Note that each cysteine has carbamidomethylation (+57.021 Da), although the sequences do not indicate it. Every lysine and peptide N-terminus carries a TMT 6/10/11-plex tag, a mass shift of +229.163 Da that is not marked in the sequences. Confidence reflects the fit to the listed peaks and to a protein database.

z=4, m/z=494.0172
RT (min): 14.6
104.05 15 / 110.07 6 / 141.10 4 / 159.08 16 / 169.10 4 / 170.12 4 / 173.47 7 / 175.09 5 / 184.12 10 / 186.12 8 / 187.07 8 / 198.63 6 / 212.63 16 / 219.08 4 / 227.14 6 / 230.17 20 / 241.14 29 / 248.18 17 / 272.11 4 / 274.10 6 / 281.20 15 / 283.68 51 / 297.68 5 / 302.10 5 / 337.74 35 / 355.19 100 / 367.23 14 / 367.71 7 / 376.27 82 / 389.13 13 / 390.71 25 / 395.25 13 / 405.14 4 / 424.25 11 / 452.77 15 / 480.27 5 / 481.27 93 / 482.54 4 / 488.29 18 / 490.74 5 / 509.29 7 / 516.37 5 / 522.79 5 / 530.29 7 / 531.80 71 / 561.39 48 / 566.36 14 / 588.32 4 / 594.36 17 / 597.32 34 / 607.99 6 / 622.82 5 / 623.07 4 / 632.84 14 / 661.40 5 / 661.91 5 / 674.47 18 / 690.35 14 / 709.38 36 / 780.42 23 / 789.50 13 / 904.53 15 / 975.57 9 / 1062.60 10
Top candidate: HGGLDAYFEHLQK
P(correct): 90%
Formula: C85[13C]8H139N21[15N]2O24; Error: -8.9 ppm; Intensity explained: 53%; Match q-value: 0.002; Protein match: Tetratricopeptide repeat domain-containing protein (CTHT_0031070, G0S484); Location: 88-100; Measured neutral mass: 1972.040 Da; Termini: one end was not made by the enzyme
Peak identities: imm H 110.07, int DA-CO 159.08, b1++ 184.12, int DA 187.07, b2++ 212.63, intact tag 230.17, b3++ 241.14, b4++ 297.68, b5++ 355.19, b1 367.23, y1 376.27, b6++ 390.71, b2 424.25, b3 481.27, a4 566.36, b4 594.36, y7++ 597.32, y8++ 632.84, y9++ 690.35, b5 709.38, b6 780.42

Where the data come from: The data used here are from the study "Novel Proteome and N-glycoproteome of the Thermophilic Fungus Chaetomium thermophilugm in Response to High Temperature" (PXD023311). Organism: Thermochaetoides thermophila. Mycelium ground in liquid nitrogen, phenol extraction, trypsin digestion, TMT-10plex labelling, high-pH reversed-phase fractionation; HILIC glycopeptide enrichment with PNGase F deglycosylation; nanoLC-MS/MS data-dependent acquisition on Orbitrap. Conditions of this sample: strain: CGMCC 3.17990; material: mycelium; medium: CCM medium; time: 3 days growth; temperature: 30, 50 and 55 °C mixed in one TMT set; fraction: 12. Peptides were generated by digestion with trypsin. Instrument: Q Exactive Plus, HCD.